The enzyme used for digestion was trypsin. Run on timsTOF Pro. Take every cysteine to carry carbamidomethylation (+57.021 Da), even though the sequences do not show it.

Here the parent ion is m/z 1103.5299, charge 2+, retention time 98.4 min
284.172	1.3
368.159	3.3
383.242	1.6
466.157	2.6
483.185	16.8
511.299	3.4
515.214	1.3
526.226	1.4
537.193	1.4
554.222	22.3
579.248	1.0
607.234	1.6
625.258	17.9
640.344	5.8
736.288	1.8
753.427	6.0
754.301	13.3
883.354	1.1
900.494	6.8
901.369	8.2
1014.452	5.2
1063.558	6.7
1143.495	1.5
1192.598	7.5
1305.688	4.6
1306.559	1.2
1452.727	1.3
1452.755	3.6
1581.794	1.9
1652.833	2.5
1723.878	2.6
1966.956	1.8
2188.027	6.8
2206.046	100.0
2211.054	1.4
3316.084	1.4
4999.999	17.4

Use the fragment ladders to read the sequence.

From precursor m/z 1103.5299 and charge 2+, the neutral mass comes to 2205.045 Da.

y series | from C-terminus | start H2O + H+ (19.018):
y2 284.172: +265.154 = a gap, perhaps H + K
y3 383.242: +99.070 = V
y4 511.299: +128.057 = Q
y5 640.344: +129.045 = E
y6 753.427: +113.083 = L/I
y7 900.494: +147.067 = F
y8 1063.558: +163.064 = Y
y9 1192.598: +129.040 = E
y10 1305.688: +113.090 = L/I
y11 1452.755: +147.067 = F
y12 1581.794: +129.039 = E
y13 1652.833: +71.039 = A
y14 1723.878: +71.045 = A
y16 1966.956: +243.078 = a gap, perhaps D + Q, or E + N
MH+ minus the last y ion: 239.10 = a gap of unknown composition

b series (read from the N-terminus; start 1.007, a proton):
b? 368.159: +367.152 = a gap of unknown composition
b? 483.185: +115.026 = D
b? 554.222: +71.037 = A
b? 625.258: +71.036 = A
b? 754.301: +129.043 = E
b? 901.369: +147.068 = F
b? 1014.452: +113.083 = L/I
b? 1143.495: +129.043 = E
b? 1306.559: +163.064 = Y

Given the precursor mass, the b ion at 368.159 and the y ion at 1966.956 break bonds that are 128.06 apart: Q

From these steps alone: (239.10 Da)QDAAEFLEYFLEQV(265.154 Da). I and L are not distinguished.

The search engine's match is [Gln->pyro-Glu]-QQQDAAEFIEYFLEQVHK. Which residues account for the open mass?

239.10 = [Gln->pyro-Glu]-QQ (calculated 239.091)
265.154 = HK (calculated 265.154)
The whole peptide comes to 2205.038 Da, against 2205.045 measured.

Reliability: 99%
Annotated peaks: precursor (2206.046), b5 (554.222), b6 (625.258), b4 (483.185), b7 (754.301), b8 (901.369), y9 (1192.598), y7 (900.494), y8 (1063.558), y6 (753.427), y5 (640.344), b9 (1014.452), y10 (1305.688), y11 (1452.755), y4 (511.299), b3 (368.159), y14 (1723.878), b4-NH3 (466.157), y13 (1652.833), y12 (1581.794), y16 (1966.956), b7-H2O (736.288), y3 (383.242), b10 (1143.495), b5-NH3 (537.193), a5 (526.226), y2 (284.172), b11 (1306.559), b8-H2O (883.354)